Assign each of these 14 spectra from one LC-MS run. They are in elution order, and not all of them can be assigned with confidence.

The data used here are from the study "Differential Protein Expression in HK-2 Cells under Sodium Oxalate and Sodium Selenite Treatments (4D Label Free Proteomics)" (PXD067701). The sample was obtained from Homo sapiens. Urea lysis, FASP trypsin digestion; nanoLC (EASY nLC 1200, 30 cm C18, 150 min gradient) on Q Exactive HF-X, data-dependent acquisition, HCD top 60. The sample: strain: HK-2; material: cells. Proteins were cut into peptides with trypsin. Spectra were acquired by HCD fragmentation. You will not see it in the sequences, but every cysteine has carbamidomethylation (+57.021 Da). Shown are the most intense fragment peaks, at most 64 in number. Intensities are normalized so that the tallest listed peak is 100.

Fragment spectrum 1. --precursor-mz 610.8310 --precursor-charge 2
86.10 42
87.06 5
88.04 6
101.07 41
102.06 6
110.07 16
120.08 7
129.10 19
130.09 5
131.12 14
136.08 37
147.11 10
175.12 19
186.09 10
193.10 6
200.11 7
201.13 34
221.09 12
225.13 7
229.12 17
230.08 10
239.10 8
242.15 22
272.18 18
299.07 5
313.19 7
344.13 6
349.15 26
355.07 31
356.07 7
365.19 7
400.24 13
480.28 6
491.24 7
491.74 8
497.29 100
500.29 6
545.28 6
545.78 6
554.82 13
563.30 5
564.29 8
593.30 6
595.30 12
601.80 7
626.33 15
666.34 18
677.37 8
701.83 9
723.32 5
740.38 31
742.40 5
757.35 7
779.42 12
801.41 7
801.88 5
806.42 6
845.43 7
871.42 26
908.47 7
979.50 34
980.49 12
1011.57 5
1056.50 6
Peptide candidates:
1) LQAEIAGHEPR | almost certain, 99%
Share of listed intensity explained: 30%
Neutral mass: 1219.647 Da
Specificity: one end was not made by the enzyme
Marked peaks:
86.10,immonium L/I
101.07,immonium Q
979.50,y9
242.15,b2
175.12,y1
666.34,y6
272.18,y2
110.07,immonium H
595.30,y5
779.42,y7
908.47,y8
225.13,b2-NH3
313.19,b3
545.78,y10-NH3++
545.28,y10-H2O++
102.06,immonium E

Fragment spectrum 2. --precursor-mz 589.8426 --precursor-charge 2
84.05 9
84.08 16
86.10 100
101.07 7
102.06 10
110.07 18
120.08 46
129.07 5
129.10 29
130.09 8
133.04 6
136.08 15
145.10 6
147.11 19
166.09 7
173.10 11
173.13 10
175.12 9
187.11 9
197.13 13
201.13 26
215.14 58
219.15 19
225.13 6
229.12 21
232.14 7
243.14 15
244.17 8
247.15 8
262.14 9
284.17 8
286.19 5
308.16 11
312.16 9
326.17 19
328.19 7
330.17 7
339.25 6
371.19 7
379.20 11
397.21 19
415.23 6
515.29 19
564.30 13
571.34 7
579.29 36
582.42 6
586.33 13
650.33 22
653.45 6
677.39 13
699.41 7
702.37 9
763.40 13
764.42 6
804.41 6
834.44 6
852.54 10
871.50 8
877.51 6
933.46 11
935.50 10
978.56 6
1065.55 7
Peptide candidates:
1) ISTSIITSTQK | highly likely, 85%
Share of listed intensity explained: 31%
Neutral mass: 1177.671 Da
Specificity: one end was not made by the enzyme
Marked peaks:
86.10,immonium L/I
129.10,y1-H2O
201.13,b2
147.11,y1
84.08,immonium K-NH3
677.39,y6
564.30,y5
173.13,a2
84.05,immonium Q-NH3
284.17,b3-H2O
130.09,y1-NH3
101.07,immonium Q
371.19,b4-H2O
877.51,y8
978.56,y9

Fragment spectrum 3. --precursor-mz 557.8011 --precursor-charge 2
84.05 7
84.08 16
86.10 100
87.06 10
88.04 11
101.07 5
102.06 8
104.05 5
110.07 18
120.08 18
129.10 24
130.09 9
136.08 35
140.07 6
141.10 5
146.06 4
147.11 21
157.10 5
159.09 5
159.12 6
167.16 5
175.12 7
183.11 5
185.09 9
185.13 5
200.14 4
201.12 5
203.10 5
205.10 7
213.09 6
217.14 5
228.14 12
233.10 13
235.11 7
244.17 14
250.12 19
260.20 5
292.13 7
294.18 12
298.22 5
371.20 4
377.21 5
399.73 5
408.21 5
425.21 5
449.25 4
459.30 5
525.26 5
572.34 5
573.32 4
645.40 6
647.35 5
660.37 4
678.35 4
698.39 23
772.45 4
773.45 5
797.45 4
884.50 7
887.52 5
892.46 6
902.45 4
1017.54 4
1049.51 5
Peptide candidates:
1) ETSVGYAIFK | almost certain, 99%
Share of listed intensity explained: 53%
Neutral mass: 1113.588 Da
Specificity: one end was not made by the enzyme
Marked peaks:
86.10,immonium L/I
136.08,immonium Y
129.10,y1-H2O
698.39,y6
147.11,y1
120.08,immonium F
84.08,immonium K-NH3
294.18,y2
130.09,y1-NH3
102.06,a1
884.50,y8
84.05,immonium E-H2O
292.13,internal GYA
235.11,internal YA
213.09,b2-H2O
203.10,a2
157.10,internal VG
185.13,internal AI
797.45,y7

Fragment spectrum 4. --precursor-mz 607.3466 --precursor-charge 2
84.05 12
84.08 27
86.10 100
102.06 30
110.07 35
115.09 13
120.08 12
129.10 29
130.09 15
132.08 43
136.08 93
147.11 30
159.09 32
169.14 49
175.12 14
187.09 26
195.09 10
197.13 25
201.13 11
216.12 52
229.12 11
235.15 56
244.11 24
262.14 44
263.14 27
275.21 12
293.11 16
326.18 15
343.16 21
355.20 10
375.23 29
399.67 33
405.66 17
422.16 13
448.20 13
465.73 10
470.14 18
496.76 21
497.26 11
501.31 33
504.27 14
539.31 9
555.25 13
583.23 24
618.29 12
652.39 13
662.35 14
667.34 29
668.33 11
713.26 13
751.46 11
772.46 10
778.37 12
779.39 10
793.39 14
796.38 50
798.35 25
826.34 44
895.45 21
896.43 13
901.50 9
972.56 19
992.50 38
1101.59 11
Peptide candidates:
1) DSLFVLHVQR | about even, 45%
2) GVRGRELGGQGK | less likely, 5%
The fragments do not clearly separate these candidates.
Neutral mass: 1212.679 Da
Marked peaks under the best match:
86.10,immonium L/I
110.07,immonium H
175.12,y1
652.39,y5
84.05,immonium Q-NH3
120.08,immonium F
751.46,y6
539.31,y4

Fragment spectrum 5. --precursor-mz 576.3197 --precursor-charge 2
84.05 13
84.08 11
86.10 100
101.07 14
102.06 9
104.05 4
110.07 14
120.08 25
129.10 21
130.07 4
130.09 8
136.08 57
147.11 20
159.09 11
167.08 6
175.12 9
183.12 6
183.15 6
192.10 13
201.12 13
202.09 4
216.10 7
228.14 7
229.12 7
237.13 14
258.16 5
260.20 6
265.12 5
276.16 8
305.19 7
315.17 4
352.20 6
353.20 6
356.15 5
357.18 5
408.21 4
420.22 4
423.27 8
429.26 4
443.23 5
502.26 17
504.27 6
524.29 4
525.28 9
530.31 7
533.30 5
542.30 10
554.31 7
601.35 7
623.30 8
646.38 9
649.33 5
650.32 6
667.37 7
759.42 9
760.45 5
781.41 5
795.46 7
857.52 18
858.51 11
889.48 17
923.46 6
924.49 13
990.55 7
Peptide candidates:
1) AGVEQLMYIK | more likely than not, 80%
Neutral mass: 1150.625 Da
Marked peaks:
86.10,immonium L/I
136.08,immonium Y
129.10,y1-H2O
147.11,y1
101.07,a2
84.05,immonium E-H2O
924.49,y7
84.08,immonium K-NH3
102.06,immonium E
423.27,y3
130.09,y1-NH3
228.14,b3
795.46,y6
554.31,y4
667.37,y5
260.20,y2
357.18,b4
104.05,immonium M

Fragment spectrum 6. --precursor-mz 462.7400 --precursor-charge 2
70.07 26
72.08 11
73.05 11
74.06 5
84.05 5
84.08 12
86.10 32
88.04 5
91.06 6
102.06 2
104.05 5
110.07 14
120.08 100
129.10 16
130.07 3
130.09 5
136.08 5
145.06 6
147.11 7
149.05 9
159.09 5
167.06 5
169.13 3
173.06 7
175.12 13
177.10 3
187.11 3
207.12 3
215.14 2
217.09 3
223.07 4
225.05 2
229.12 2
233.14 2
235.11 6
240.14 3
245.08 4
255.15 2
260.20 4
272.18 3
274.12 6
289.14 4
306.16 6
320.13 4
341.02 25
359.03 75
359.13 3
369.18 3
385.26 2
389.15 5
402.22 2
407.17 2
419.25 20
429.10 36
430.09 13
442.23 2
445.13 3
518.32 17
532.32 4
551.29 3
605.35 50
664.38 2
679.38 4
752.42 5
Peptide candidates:
1) DGFSVLMR | almost certain, 99%
Share of listed intensity explained: 46%
Neutral mass: 923.465 Da
Specificity: one end was not made by the enzyme
Marked peaks:
120.08,immonium F
605.35,y5
86.10,immonium L/I
419.25,y3
518.32,y4
175.12,y1
72.08,immonium V
173.06,b2
306.16,y2
145.06,a2
235.11,internal FS
88.04,a1
752.42,y6
104.05,immonium M
389.15,b4-H2O
289.14,y2-NH3
320.13,b3
207.12,internal FS-CO
187.11,internal SV
402.22,y3-NH3

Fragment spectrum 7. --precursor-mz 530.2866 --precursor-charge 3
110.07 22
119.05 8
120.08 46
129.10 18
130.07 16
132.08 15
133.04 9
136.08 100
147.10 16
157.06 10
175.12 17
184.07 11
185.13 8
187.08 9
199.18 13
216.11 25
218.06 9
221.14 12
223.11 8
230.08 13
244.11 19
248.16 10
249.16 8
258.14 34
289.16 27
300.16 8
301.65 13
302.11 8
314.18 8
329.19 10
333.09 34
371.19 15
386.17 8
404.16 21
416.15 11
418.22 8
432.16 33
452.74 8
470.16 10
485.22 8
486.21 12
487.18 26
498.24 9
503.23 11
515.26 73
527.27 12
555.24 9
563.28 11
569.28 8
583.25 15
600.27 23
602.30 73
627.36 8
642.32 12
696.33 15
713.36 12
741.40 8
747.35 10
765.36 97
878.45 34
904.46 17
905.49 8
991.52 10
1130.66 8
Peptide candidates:
1) GWSQLIYNHITTR | more likely than not, 70%
Neutral mass: 1587.838 Da
Marked peaks:
136.08,immonium Y
110.07,immonium H
244.11,b2
175.12,y1
904.46,y7
452.74,y7++
627.36,y5
741.40,y6
314.18,y5++

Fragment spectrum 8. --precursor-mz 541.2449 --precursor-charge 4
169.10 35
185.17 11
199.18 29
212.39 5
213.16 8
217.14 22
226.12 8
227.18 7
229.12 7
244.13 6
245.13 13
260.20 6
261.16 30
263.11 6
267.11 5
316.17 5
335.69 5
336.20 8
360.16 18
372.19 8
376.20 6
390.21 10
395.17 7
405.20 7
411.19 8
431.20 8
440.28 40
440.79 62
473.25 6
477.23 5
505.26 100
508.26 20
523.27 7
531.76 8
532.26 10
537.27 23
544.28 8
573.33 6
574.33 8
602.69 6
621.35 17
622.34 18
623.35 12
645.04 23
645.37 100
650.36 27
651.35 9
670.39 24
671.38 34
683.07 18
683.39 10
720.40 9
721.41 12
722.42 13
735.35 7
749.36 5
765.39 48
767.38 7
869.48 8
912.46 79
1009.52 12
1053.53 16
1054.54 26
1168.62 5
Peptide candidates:
1) DEYREKSESGGSEYGTGPGR as its M+1 isotope | about even, 50%
Neutral mass: 2160.950 Da (M+1 peak)
Marked peaks:
411.19,b6++
544.28,y6
244.13,y5++

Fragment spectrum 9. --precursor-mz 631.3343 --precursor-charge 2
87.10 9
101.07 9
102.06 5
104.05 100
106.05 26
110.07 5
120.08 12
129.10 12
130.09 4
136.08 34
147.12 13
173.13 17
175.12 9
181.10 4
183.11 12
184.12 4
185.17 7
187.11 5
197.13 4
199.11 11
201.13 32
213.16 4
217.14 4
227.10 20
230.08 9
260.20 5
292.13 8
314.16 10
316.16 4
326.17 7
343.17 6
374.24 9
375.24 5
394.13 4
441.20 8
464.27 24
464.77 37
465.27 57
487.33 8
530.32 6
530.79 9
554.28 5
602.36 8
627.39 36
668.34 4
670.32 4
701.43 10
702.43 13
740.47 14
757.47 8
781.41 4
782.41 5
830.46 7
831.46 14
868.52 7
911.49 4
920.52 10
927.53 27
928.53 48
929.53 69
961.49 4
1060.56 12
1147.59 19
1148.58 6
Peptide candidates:
1) DDYQLPEILR | about even, 55%
Neutral mass: 1260.654 Da
Marked peaks:
627.39,y5
136.08,immonium Y
740.47,y6
101.07,immonium Q
175.12,y1
868.52,y7
102.06,immonium E
394.13,b3

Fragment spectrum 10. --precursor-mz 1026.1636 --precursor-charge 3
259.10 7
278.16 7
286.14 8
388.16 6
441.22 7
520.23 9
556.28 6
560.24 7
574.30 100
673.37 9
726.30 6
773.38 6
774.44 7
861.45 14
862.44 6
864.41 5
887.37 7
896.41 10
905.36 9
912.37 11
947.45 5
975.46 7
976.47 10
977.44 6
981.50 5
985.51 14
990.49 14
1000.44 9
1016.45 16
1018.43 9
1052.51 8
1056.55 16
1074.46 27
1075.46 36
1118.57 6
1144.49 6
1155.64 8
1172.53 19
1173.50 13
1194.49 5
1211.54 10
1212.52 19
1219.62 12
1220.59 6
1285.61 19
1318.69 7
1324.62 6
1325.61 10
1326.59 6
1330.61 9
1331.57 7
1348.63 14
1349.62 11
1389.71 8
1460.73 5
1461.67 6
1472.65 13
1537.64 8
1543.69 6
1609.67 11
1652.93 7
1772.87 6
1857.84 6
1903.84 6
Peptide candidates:
1) HFYYDGELFLSQNLETQESTVPQSSR as its M+1 isotope | highly likely, 90%
Share of listed intensity explained: 36%
Neutral mass: 3075.469 Da (M+1 peak)
Marked peaks:
574.30,y5
1285.61,b10
1172.53,b9
990.49,y9
1348.63,y12
861.45,y8
1219.62,y11
912.37,b7
673.37,y6
1330.61,y12-H2O
1772.87,y16-H2O
1118.57,y10
726.30,b5
556.28,y5-H2O
864.41,b14++

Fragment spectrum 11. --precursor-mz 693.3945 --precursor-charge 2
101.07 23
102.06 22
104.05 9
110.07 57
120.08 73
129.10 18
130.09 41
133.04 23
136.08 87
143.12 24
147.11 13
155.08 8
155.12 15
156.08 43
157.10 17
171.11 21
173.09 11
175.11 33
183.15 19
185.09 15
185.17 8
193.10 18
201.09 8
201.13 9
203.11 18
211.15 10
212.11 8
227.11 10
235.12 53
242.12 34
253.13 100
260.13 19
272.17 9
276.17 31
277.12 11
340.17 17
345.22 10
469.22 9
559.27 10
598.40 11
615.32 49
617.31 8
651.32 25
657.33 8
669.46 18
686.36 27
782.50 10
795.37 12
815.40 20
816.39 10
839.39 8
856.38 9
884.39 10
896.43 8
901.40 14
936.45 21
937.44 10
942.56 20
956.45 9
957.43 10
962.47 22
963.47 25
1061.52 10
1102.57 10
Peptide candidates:
1) IGLCCIAPVLAAK | more likely than not, 80%
Neutral mass: 1384.774 Da
Marked peaks:
130.09,y1-NH3
143.12,a2
133.04,immonium C(cam)
171.11,b2
942.56,y9
129.10,y1-H2O
147.11,y1
598.40,y6
201.13,y2-NH3

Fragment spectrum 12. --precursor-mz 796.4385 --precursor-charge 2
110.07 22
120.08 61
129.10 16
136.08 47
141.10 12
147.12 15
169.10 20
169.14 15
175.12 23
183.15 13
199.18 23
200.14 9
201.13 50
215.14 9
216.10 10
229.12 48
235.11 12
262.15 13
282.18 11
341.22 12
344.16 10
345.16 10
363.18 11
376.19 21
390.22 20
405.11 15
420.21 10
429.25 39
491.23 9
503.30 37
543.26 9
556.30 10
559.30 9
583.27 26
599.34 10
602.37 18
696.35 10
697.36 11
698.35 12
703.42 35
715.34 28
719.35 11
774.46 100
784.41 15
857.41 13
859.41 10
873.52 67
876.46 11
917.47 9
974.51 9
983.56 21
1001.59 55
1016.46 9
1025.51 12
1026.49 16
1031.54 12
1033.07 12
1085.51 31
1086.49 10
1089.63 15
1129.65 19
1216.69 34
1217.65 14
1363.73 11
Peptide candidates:
1) DIFSQQVATVIQSR | almost certain, 99%
Share of listed intensity explained: 52%
Neutral mass: 1590.862 Da
Specificity: one end was not made by the enzyme
Marked peaks:
774.46,y7
873.52,y8
120.08,immonium F
1001.59,y9
201.13,a2
229.12,b2
503.30,y4
703.42,y6
1216.69,y11
175.12,y1
376.19,b3
983.56,y9-H2O
390.22,y3
1129.65,y10
602.37,y5
262.15,y2
341.22,internal VIQ
719.35,b6
1363.73,y12
216.10,internal SQ
344.16,internal SQQ
491.23,internal FSQQ

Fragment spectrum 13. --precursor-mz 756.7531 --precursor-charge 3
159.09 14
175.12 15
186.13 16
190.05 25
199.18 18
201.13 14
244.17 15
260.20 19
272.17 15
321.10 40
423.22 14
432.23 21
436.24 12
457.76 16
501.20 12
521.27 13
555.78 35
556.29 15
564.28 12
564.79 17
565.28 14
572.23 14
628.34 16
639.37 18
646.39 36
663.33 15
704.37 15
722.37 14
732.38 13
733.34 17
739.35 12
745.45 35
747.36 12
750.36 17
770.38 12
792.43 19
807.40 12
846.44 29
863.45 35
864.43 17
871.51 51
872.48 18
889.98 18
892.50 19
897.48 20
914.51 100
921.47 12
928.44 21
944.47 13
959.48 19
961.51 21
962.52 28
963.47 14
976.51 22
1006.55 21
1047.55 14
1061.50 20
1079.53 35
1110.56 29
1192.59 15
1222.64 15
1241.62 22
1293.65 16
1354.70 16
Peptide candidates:
1) CRPDQLTGLSLLPLSEK(+43.01)AAR | less likely, 35%
Neutral mass: 2267.237 Da
Marked peaks:
914.51,y8
555.78,b10-H2O++
1110.56,b10-H2O
1241.62,b11
976.51,b17++
928.44,b8
897.48,y8-NH3
564.79,b10++
457.76,y8++
1354.70,b12
704.37,y6
175.12,y1
1047.55,b19++
521.27,b9++
770.38,b6

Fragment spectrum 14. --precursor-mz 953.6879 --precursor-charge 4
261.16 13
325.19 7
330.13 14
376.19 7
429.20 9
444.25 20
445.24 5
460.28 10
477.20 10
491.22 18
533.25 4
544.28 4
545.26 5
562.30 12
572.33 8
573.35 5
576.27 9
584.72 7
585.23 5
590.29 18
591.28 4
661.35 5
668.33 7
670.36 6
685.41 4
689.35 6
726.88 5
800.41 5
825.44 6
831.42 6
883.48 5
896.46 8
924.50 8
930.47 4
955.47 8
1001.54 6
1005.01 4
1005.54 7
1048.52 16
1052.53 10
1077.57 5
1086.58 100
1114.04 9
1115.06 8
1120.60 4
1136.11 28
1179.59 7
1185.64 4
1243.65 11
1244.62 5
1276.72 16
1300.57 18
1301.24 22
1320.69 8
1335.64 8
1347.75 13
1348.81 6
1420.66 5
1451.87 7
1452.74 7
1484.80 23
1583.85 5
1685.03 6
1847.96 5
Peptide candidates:
1) SAPNYCGEFDNAGAMMSVDETLMCSFQILKPAEK | highly likely, 90%
Share of listed intensity explained: 13%
Neutral mass: 3810.722 Da
Specificity: one end was not made by the enzyme
Marked peaks:
444.25,y4
1048.52,y18++
1114.04,y19++
572.33,y5
955.47,y16++
1320.69,y11
533.25,b5
1005.01,y17++
685.41,y6